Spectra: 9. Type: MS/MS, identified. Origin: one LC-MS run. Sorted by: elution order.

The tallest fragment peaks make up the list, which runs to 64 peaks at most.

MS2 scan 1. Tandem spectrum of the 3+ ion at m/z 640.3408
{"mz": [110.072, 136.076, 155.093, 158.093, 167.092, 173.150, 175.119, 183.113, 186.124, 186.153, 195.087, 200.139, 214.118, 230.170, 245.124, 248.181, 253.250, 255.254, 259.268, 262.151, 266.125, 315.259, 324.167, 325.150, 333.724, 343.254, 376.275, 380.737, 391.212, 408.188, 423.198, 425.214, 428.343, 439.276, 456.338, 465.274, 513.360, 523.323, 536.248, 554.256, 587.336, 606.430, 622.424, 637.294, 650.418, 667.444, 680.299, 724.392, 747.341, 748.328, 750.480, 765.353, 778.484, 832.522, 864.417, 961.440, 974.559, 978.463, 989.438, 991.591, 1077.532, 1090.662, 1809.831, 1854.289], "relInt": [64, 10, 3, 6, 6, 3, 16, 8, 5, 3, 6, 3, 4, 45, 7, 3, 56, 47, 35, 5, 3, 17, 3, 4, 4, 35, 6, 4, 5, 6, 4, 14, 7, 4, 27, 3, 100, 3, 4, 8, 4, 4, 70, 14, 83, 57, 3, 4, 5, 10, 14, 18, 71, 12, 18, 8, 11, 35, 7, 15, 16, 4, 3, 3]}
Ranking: {"(tmt)-LIGHQVNVQM(ox)EYSR": 0.99}
Marked peaks: immonium H (110.072), immonium Y (136.076), y1-NH3 (158.093), internal-GH-CO (167.092), y1 (175.119), internal-VN-CO (186.124), internal-GH (195.087), internal-VN (214.118), tag ion (230.170), y2-NH3 (245.124), y2 (262.151), internal-HQ (266.125), a1 (315.259), b1 (343.254), b5-H2O²⁺ (380.737), y3-NH3 (408.188), y3 (425.214), a2 (428.343), b6²⁺ (439.276), b2 (456.338), b3 (513.360), y4-H2O (536.248), y4 (554.256), a4 (622.424), y5-CH4SO (637.294), b4 (650.418), a5 (750.480), y6-CH4SO (765.353), b5 (778.484), y7-CH4SO (864.417), b7-NH3 (974.559), y8-CH4SO (978.463), b7 (991.591), y9-CH4SO (1077.532), b8 (1090.662)

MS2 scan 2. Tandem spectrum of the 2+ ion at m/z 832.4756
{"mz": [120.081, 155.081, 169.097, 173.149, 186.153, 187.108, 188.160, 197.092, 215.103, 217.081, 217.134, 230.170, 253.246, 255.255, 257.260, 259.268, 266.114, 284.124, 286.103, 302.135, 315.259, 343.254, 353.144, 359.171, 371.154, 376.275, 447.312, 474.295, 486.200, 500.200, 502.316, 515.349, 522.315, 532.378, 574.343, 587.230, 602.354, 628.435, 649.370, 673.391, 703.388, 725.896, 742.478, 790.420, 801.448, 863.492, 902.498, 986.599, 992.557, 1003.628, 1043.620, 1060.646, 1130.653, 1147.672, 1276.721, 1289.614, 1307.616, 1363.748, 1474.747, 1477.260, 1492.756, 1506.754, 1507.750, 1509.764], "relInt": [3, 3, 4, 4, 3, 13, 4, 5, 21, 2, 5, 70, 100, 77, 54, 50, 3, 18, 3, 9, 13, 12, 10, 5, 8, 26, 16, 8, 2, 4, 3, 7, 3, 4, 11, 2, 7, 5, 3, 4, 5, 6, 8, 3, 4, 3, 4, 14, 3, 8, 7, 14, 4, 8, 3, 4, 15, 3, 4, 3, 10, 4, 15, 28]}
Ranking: {"(tmt)-IMQAQTLSDAK(tmt)": 0.90}
Marked peaks: tag ion (230.170), a1 (315.259), b1 (343.254), y1 (376.275), y2 (447.312), b2 (474.295), b3 (602.354), y4 (649.370), b4 (673.391), b5 (801.448), b6 (902.498)

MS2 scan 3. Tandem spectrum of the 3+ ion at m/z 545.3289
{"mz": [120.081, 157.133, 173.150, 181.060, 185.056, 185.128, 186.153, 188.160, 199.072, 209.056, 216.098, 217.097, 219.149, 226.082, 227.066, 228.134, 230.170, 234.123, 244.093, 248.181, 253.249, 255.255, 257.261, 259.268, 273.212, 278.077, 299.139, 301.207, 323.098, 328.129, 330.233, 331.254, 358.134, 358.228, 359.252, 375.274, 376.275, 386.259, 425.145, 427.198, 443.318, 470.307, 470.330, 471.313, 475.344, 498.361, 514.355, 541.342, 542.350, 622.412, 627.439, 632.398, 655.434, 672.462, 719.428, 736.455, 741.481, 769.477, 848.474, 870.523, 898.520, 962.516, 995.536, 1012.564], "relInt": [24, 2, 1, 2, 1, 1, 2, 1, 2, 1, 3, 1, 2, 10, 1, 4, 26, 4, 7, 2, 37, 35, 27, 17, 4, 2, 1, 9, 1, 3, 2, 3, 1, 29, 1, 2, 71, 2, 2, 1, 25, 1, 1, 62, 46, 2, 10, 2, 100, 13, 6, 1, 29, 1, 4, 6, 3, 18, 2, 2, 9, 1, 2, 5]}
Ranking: {"(tmt)-AGIALNENFVK(tmt)": 0.99}
Marked peaks: immonium F (120.081), internal-IA-CO (157.133), internal-IA (185.128), internal-NE-CO (216.098), internal-NE-H2O (226.082), internal-LN (228.134), tag ion (230.170), internal-NE (244.093), a1 (273.212), b1 (301.207), a2 (330.233), internal-NEN (358.134), b2 (358.228), y1-NH3 (359.252), y1 (376.275), a3 (443.318), b3 (471.313), y2 (475.344), a4 (514.355), b4 (542.350), y3 (622.412), a5 (627.439), b5 (655.434), y4-NH3 (719.428), y4 (736.455), a6 (741.481), b6 (769.477), y5-NH3 (848.474), a7 (870.523), b7 (898.520), y6-NH3 (962.516), b8-NH3 (995.536), b8 (1012.564)

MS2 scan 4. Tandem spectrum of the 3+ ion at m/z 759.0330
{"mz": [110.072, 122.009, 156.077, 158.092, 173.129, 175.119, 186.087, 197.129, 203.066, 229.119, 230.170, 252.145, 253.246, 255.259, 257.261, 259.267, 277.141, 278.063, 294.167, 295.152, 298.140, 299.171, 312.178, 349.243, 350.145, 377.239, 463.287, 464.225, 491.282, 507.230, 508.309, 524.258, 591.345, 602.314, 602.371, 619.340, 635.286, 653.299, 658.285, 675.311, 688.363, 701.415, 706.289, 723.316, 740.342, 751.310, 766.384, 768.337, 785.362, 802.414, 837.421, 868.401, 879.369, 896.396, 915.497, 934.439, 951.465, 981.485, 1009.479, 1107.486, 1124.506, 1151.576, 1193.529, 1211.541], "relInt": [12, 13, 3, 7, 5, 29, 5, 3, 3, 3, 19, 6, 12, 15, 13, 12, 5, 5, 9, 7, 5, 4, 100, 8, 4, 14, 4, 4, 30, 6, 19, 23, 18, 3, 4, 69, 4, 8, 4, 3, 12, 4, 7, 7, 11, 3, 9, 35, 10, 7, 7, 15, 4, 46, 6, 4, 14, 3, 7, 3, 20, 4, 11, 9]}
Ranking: {"[+229.1629]-FNQC[+45.9877]QLDSINALEPDHR": 0.90}
Marked peaks: immonium H (110.072), y1-NH3 (158.092), y1 (175.119), internal-NA (186.087), internal-DS (203.066), internal-LD (229.119), tag ion (230.170), internal-QC[+45.9877] (278.063), y2-H2O (294.167), y2-NH3 (295.152), internal-INA (299.171), y2 (312.178), a1 (349.243), internal-PDH (350.145), b1 (377.239), a2 (463.287), b2 (491.282), y4-NH3 (507.230), y4 (524.258), a3 (591.345), b3-NH3 (602.314), b3 (619.340), y5-H2O (635.286), y5 (653.299), a4 (740.342), b4-NH3 (751.310), y6 (766.384), b4 (768.337), y7 (837.421), a5 (868.401), b5-NH3 (879.369), b5 (896.396), y8-NH3 (934.439), y8 (951.465), a6 (981.485), b6 (1009.479), b7-NH3 (1107.486), b7 (1124.506), y10 (1151.576), b8-H2O (1193.529), b8 (1211.541)

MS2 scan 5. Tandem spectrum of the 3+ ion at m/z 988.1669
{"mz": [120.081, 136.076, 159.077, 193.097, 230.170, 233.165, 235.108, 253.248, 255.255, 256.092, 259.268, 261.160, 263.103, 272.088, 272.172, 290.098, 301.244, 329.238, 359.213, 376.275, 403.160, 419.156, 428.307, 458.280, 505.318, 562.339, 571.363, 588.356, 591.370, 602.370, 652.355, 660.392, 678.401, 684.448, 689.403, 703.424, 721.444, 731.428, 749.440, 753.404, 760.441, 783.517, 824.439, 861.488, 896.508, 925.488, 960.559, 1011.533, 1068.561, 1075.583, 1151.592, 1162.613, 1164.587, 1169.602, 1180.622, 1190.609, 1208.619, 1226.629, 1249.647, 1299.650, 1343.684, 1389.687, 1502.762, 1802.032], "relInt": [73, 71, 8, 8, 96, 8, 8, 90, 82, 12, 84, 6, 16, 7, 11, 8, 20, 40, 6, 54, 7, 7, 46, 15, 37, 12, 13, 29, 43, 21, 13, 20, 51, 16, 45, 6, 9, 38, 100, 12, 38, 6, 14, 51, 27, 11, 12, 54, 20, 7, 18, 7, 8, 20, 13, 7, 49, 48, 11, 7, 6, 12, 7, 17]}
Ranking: {"(tmt)-VVYSAFDGTGYLFSSDVTATM(ox)EK(tmt)": 0.99}
Marked peaks: immonium F (120.081), immonium Y (136.076), internal-SA (159.077), tag ion (230.170), internal-LF-CO (233.165), internal-FS (235.108), internal-LF (261.160), internal-FD (263.103), internal-SSD-H2O (272.088), internal-SSD (290.098), a1 (301.244), b1 (329.238), y1 (376.275), b2 (428.307), y2 (505.318), y3-CH4SO (588.356), b3 (591.370), y3 (652.355), b4-H2O (660.392), b4 (678.401), y4-CH4SO (689.403), a5 (721.444), b5-H2O (731.428), b5 (749.440), y4 (753.404), y5-CH4SO (760.441), y5 (824.439), y6-CH4SO (861.488), b6 (896.508), y6 (925.488), y7-CH4SO (960.559), b7 (1011.533), b8 (1068.561), y8-CH4SO (1075.583), b9-H2O (1151.592), y9-CH4SO (1162.613), b9 (1169.602), b10-H2O (1208.619), b10 (1226.629), y10-CH4SO (1249.647), b11 (1389.687), b12 (1502.762)

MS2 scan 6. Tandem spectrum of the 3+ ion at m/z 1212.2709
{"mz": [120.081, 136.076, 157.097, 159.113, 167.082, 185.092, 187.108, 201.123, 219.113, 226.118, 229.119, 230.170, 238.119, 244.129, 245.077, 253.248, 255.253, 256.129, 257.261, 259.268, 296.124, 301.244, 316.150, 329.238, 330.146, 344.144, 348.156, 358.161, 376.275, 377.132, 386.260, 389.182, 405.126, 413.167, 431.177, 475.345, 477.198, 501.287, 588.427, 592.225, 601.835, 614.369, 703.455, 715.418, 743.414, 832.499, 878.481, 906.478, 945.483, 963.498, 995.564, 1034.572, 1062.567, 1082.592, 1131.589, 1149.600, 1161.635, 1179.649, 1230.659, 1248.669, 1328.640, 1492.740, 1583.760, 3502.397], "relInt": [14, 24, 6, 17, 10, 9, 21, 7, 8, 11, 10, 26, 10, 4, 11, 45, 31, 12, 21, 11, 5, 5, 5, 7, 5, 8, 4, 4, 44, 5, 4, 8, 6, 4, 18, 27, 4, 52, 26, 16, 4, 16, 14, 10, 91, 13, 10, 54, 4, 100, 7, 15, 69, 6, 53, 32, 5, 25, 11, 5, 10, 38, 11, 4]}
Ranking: {"[+229.1629]-VGDIEYGVSVEDIFAVEPSAC[+45.9877]PSYEDIVK[+229.1629]": 0.90}
Marked peaks: immonium F (120.081), immonium Y (136.076), internal-GV (157.097), internal-VS-CO (159.113), internal-PS-H2O (167.082), internal-PS (185.092), internal-VS (187.108), internal-DI-CO (201.123), internal-FA (219.113), internal-GVS-H2O (226.118), internal-DI (229.119), tag ion (230.170), internal-PSA-H2O (238.119), internal-GVS (244.129), internal-ED (245.077), internal-PSA (256.129), a1 (301.244), internal-SVE (316.150), b1 (329.238), internal-PSY-H2O (330.146), internal-VED (344.144), internal-PSY (348.156), internal-DIE (358.161), y1 (376.275), b2 (386.260), internal-PSAC[+45.9877] (405.126), internal-SVED (431.177), y2 (475.345), internal-PSYE (477.198), b3 (501.287), y3 (588.427), internal-PSYED (592.225), b4 (614.369), y4 (703.455), a5 (715.418), b5 (743.414), y5 (832.499), a6 (878.481), b6 (906.478), b7-H2O (945.483), b7 (963.498), y6 (995.564), a8 (1034.572), b8 (1062.567), y7 (1082.592), b9-H2O (1131.589), b9 (1149.600), y8-H2O (1161.635), y8 (1179.649), b10-H2O (1230.659), b10 (1248.669), y9 (1328.640), b12 (1492.740), y12 (1583.760)

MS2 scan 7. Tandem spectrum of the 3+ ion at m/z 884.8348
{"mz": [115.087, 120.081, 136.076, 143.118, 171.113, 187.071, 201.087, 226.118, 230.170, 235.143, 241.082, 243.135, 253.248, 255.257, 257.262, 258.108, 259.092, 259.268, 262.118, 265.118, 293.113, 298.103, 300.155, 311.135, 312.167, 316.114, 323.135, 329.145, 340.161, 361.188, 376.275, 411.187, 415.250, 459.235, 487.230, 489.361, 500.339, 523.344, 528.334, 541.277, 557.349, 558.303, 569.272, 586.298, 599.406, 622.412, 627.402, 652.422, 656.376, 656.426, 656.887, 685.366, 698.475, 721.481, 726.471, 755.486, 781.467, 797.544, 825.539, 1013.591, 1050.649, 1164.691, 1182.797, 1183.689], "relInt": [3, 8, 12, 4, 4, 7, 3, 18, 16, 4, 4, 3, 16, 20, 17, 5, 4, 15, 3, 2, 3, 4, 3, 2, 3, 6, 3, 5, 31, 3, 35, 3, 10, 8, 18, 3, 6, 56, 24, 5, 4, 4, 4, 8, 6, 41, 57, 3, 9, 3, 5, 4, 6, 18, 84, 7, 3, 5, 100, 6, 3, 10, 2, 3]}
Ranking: {"(tmt)-DVLVVVDTEDYPALLEYLK(tmt)": 0.90}
Marked peaks: immonium Y (136.076), tag ion (230.170), y1 (376.275), y2 (489.361), b3 (557.349), y3 (652.422), b5 (755.486), y4 (781.467)

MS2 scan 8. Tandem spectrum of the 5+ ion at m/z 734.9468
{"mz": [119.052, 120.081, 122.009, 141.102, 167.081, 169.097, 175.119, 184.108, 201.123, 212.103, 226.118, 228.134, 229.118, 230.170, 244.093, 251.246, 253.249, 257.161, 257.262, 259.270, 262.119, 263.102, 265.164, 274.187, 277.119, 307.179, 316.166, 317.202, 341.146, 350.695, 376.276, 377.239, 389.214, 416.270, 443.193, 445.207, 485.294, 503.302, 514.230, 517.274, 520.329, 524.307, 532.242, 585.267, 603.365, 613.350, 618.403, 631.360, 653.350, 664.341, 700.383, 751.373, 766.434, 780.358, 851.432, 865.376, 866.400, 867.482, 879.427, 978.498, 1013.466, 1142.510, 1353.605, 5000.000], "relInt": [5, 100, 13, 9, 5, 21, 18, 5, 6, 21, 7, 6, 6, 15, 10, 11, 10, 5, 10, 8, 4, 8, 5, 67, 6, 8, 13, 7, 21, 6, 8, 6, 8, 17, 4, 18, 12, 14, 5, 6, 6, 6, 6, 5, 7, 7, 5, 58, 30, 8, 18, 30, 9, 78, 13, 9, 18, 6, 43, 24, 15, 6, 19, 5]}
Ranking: {"[+229.1629]-SVSQC[+45.9877]VVPAFESAFDLNFTPNEFDSFQDVR": 0.90}
Marked peaks: immonium F (120.081), internal-PA-CO (141.102), internal-PA (169.097), y1 (175.119), internal-PN-CO (184.108), internal-DL-CO (201.123), internal-PN (212.103), internal-LN (228.134), internal-DL (229.118), tag ion (230.170), internal-NE (244.093), y2-NH3 (257.161), internal-NF (262.119), internal-FD (263.102), y2 (274.187), internal-FE (277.119), internal-PAF (316.166), b1 (317.202), internal-PNE (341.146), y3 (389.214), b2 (416.270), internal-PAFE (445.207), b3-H2O (485.294), b3 (503.302), y4 (517.274), internal-PAFES (532.242), a4 (603.365), b4-H2O (613.350), b4 (631.360), y5 (664.341), y6 (751.373), b5 (780.358), a6 (851.432), y7 (866.400), b6 (879.427), b7 (978.498), y8 (1013.466), y9 (1142.510), y11 (1353.605)

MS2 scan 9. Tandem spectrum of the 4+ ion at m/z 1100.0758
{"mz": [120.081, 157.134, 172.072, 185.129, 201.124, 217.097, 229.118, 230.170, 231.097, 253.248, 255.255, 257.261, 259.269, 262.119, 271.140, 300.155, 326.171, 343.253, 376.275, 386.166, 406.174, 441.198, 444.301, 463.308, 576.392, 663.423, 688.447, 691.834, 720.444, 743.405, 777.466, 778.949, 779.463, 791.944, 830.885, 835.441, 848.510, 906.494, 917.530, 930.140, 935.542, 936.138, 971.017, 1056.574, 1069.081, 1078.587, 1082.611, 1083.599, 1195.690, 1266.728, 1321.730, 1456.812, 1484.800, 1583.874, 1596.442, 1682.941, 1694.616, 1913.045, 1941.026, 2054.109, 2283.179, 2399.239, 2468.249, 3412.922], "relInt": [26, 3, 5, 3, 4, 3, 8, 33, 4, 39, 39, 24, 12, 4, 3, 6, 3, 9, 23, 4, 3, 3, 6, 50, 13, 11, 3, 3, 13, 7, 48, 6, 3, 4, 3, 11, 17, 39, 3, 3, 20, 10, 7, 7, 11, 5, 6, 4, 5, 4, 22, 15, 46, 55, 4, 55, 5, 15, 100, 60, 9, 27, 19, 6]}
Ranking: {"(tmt)-LTFEDK(tmt)EYVVEELTEDSFNGVDIALFSAGGSISK(tmt)": 0.99}
Marked peaks: immonium F (120.081), internal-IA-CO (157.134), internal-NG (172.072), internal-IA (185.129), internal-SI (201.124), internal-VE (229.118), tag ion (230.170), internal-TE (231.097), internal-FN (262.119), internal-NGV (271.140), internal-DIA (300.155), b1 (343.253), y1 (376.275), internal-NGVD (386.166), internal-SFNG (406.174), b2 (444.301), y2 (463.308), y3 (576.392), y4 (663.423), y5 (720.444), y6 (777.466), b5 (835.441), y7 (848.510), b11²⁺ (906.494), y8-H2O (917.530), y8 (935.542), b12²⁺ (971.017), b14-H2O²⁺ (1069.081), y9 (1082.611), y10 (1195.690), y11 (1266.728), b7 (1321.730), a8 (1456.812), b8 (1484.800), b9 (1583.874), b10 (1682.941), b12 (1941.026), b13 (2054.109), b16 (2399.239), b17-H2O (2468.249)

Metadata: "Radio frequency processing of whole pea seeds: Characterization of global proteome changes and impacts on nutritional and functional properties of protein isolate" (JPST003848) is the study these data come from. The sample was taken from Lathyrus oleraceus subsp. oleraceus. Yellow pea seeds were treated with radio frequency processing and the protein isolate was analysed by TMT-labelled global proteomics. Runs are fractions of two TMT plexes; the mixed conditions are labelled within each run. Sample details: material: seed protein isolate. Digestion: trypsin. Instrument of acquisition: Q Exactive.